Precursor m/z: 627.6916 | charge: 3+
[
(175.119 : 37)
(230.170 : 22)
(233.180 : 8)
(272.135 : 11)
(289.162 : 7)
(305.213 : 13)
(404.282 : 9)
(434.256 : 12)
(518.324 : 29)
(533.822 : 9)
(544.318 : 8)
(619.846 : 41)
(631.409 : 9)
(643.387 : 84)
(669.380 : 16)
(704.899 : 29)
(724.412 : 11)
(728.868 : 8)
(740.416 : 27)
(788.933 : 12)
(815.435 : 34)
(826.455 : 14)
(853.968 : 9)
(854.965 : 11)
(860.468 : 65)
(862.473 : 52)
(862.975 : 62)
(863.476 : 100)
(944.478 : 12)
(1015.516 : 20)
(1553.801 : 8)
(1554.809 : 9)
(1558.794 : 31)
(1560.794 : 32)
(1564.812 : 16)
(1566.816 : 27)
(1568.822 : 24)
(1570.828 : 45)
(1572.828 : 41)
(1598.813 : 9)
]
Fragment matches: 175.119 (y1 +R); 289.162 (y2 +N); 544.318 (y5 +AAL); 643.387 (y6 +V); 815.435 (y8 +GD); 944.478 (y9 +E); 1015.516 (y10 +A); 724.412 (y11(2+) +K(+304.21)); 434.256 (b1 +(+304.21)-E); 533.822 (b4(2+) +K(+304.21)AE); 619.846 (b6(2+) +GD); 669.380 (b7(2+) +V); 704.899 (b8(2+) +A); 740.416 (b9(2+) +A); 272.135 (y2-17); 305.213 (whole tag)
Proposed peptides:
1. (+304.21)-EK(+304.21)AEGDVAALNR (0.99)
Modifications: a TMTpro tag on the N-terminus and a TMTpro tag on K2; Formula: C68[13C]14H139N19[15N]4O26; Monoisotopic mass: 1880.0613 Da; Error: -4.4 ppm; Matched intensity: 36%; Bonds covered: 10 of 11; Protein: Tropomyosin alpha-4 chain (TPM4, P67936); Location: 43-54; Order not fixed by the main ion series: G5-D6

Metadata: Derived from Homo sapiens. enzyme=trypsin. Instrument: Orbitrap Exploris 480; fragmentation: HCD.